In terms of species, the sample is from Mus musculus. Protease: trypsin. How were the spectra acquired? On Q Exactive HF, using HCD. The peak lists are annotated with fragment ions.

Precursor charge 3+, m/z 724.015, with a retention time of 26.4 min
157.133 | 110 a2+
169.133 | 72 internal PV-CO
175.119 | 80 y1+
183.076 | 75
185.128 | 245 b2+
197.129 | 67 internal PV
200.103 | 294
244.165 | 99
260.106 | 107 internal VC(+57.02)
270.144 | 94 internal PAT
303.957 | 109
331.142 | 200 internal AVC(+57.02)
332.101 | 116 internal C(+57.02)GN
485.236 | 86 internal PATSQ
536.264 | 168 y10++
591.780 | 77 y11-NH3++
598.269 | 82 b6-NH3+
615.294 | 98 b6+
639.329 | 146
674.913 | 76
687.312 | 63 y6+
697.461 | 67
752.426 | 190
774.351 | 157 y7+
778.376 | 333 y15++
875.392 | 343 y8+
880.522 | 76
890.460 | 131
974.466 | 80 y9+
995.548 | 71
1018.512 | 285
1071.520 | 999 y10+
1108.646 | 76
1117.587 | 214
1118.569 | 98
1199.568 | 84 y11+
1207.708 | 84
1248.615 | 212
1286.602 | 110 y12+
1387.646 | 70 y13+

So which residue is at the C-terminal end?
Residue: arginine (R).

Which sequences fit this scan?
1. LAVC(+57.02)GNPATSQPVTSSNHSSR (prob. 99%)
Looks chimeric with: LKVLDKPGPPASVK [z=2] - b6+ 697.461, y8+ 752.426, y9+ 880.522, y10+ 995.548, y12+ 1207.708